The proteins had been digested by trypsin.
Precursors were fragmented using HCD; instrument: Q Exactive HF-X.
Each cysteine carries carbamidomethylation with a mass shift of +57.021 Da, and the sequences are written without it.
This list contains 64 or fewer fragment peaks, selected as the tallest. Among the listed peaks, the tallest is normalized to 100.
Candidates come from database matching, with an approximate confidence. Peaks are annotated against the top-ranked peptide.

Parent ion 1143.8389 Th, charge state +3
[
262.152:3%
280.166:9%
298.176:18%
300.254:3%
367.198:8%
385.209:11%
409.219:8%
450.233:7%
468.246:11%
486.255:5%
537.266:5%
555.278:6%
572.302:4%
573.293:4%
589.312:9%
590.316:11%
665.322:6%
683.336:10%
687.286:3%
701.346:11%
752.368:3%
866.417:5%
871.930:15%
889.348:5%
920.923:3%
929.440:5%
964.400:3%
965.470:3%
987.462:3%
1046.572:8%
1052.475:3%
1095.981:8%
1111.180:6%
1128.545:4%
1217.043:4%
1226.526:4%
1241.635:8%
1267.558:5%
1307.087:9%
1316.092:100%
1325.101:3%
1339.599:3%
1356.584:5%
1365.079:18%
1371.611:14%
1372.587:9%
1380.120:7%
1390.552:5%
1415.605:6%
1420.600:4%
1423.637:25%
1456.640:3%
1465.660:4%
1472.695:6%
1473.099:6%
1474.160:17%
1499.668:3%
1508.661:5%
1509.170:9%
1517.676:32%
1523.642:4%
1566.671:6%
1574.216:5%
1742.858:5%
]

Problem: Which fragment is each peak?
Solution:
m/z 262.15: y(2)+ +SR
m/z 409.22: y(3)+ +F
m/z 687.29: y(5)+ +PT[Phospho]
m/z 964.40: y(7)+ +NY
m/z 1226.53: y(9)+ +YV
m/z 1339.60: y(10)+ +I
m/z 920.92: y(14)++
m/z 1365.08: y(22)++
m/z 1566.67: y(26)++
m/z 298.18: b(3)+ +SPI
m/z 385.21: b(4)+ +S
m/z 486.26: b(5)+ +T
m/z 573.29: b(6)+ +S
m/z 701.35: b(7)+ +Q
m/z 589.31: y(5)-H3PO4+
m/z 752.37: y(6)-H3PO4+
m/z 866.42: y(7)-H3PO4+
m/z 1128.55: y(9)-H3PO4+
m/z 1241.64: y(10)-H3PO4+
m/z 1742.86: y(14)-H3PO4+
m/z 871.93: y(14)-H3PO4++
m/z 929.44: y(15)-H3PO4++
m/z 1052.48: y(17)-H3PO4++
m/z 1095.98: y(18)-H3PO4++
m/z 1217.04: y(20)-H3PO4++
m/z 1267.56: y(21)-H3PO4++
m/z 1316.09: y(22)-H3PO4++
m/z 1356.58: y(22)-NH3++
m/z 1380.12: y(23)-H3PO4++
m/z 1420.60: y(23)-NH3++
m/z 1423.64: y(24)-H3PO4++
m/z 1474.16: y(25)-H3PO4++
m/z 1517.68: y(26)-H3PO4++
m/z 1574.22: y(27)-H3PO4++
m/z 280.17: b(3)-H2O+
m/z 367.20: b(4)-H2O+
m/z 468.25: b(5)-H2O+
m/z 555.28: b(6)-H2O+
m/z 683.34: b(7)-H2O+
m/z 1456.64: b(14)-H2O+
m/z 1111.18: precursor-H3PO4+++

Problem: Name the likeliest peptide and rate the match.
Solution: SPISTSQPTNQSMDDTREDIYVNYPT[Phospho]FSR
Confidence: 0.95

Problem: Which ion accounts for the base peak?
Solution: The ion y(22)-H3PO4++ gives the peak at m/z 1316.092; it corresponds to the last 22 residues (PTNQSMDDTREDIYVNYPTFSR), charge 2+ after loss of phosphoric acid.

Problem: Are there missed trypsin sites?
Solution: missed=1; after R17.

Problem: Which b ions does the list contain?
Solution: b3, b4, b5, b6 and b7.

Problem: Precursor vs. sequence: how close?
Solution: The calculated m/z equals 1143.8362; accordingly, the error equals +2.4 ppm.